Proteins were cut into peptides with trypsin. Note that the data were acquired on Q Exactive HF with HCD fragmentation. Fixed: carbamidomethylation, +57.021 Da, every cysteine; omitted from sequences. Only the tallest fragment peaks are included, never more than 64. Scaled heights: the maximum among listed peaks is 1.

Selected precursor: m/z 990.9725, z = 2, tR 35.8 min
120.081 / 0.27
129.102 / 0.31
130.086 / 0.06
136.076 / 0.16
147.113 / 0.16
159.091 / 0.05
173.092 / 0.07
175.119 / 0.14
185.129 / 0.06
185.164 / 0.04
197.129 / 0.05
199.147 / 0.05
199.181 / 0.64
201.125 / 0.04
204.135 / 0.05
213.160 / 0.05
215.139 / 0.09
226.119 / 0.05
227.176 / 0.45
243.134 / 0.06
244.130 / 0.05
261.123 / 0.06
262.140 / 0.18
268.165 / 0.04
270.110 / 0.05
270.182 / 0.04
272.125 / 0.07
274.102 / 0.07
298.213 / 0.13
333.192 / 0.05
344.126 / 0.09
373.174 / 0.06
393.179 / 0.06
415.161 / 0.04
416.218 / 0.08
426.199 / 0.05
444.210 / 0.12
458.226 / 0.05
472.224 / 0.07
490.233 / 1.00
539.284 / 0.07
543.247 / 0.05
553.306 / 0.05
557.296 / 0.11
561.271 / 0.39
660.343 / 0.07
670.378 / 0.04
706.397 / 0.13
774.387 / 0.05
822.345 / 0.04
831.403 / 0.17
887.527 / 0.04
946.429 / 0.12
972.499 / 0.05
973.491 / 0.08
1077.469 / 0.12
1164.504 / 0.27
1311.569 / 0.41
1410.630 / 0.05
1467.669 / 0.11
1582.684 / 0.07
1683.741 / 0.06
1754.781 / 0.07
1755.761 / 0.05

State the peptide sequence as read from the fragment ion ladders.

From precursor m/z 990.9725 and charge 2+, the neutral mass comes to 1979.930 Da.

y series read C-terminus first; origin at water plus a proton (19.018):
y1 147.113: +128.095 = K
y2 262.140: +115.027 = D
y3 393.179: +131.039 = M
y4 490.233: +97.054 = P
y5 561.271: +71.038 = A
y6 660.343: +99.072 = V
y7 774.387: +114.044 = N
y8 831.403: +57.016 = G
y9 946.429: +115.026 = D
y10 1077.469: +131.040 = M
y11 1164.504: +87.035 = S
y12 1311.569: +147.065 = F
y13 1410.630: +99.061 = V
y14 1467.669: +57.039 = G
y15 1582.684: +115.015 = D
y16 1683.741: +101.057 = T
y17 1754.781: +71.040 = A
Mass difference, last y ion to MH+: 226.16 = tentatively L/I + L/I

b series, N-terminal end first, starting from the mass of a proton (1.007):
b2 227.176: +226.169 = tentatively L/I + L/I
b3 298.213: +71.037 = A
b(n) 670.378: +372.165 = tentatively W + W

That gives [gap 226.169]ATDGVFSMDGNVAPMDK; these steps do not settle the rest.

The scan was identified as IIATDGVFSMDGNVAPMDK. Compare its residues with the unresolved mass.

The gap of 226.169 is II, calculated 226.168.
Whole peptide: calculated 1979.933 Da, measured 1979.930.

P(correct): 99%
Peak assignments: 120.081 = Imm-F; 129.102 = y1-H2O; 130.086 = y1-NH3; 147.113 = y1; 173.092 = internal AT; 185.129 = internal IA; 199.181 = a2; 227.176 = b2; 244.130 = y2-H2O; 262.140 = y2; 268.165 = internal VAP; 272.125 = internal DGV; 274.102 = internal TDG; 298.213 = b3; 344.126 = internal PMD; 373.174 = internal TDGV; 393.179 = y3; 472.224 = y4-H2O; 490.233 = y4; 561.271 = y5; 660.343 = y6; 670.378 = b7; 774.387 = y7; 831.403 = y8; 946.429 = y9; 1077.469 = y10; 1164.504 = y11; 1311.569 = y12; 1410.630 = y13; 1467.669 = y14; 1582.684 = y15; 1683.741 = y16; 1754.781 = y17